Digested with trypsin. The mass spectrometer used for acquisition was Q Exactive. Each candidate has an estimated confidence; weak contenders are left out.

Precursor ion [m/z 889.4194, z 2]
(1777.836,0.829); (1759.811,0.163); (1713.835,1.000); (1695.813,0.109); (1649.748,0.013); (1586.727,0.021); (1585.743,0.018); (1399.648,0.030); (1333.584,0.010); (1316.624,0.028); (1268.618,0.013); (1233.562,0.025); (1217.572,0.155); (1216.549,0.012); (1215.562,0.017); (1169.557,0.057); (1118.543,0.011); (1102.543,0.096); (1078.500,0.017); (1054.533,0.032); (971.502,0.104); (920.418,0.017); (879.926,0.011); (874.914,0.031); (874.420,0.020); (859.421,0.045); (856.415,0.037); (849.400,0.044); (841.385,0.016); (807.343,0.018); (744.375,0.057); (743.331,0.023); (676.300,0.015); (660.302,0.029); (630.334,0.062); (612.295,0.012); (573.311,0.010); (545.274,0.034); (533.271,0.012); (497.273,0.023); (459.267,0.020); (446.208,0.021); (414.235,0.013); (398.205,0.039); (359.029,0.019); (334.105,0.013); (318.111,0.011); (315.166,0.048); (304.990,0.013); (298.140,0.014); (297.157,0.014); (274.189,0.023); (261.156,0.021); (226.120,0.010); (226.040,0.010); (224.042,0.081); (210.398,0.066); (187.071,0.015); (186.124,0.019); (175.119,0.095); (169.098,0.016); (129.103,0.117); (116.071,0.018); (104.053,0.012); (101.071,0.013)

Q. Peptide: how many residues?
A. Length: 16 residues.

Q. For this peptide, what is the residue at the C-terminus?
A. Arginine, i.e. R.

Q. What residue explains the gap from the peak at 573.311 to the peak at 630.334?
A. Delta = 57.023; match: glycine (G) (residue mass 57.021).

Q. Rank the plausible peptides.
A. KGEMVDM[Oxidation]INNGNGQVR (confidence 95%)

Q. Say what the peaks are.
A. [(101.071, "imm Q"), (104.053, "imm M"), (169.098, "b2-NH3"), (175.119, "y1"), (186.124, "b2"), (274.189, "y2"), (297.157, "b3-H2O"), (298.140, "b3-NH3"), (315.166, "b3"), (446.208, "b4"), (459.267, "y4"), (545.274, "b5"), (573.311, "y5"), (630.334, "y6"), (660.302, "b6"), (744.375, "y7"), (807.343, "b7"), (841.385, "y8-NH3"), (920.418, "b8"), (971.502, "y9"), (1054.533, "y10-CH4SO"), (1118.543, "y10"), (1215.562, "y11-H2O"), (1216.549, "y11-NH3"), (1233.562, "y11"), (1585.743, "y15-CH4SO"), (1649.748, "y15"), (1777.836, "prec")]

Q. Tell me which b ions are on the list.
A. b2, b3, b4, b5, b6, b7 and b8.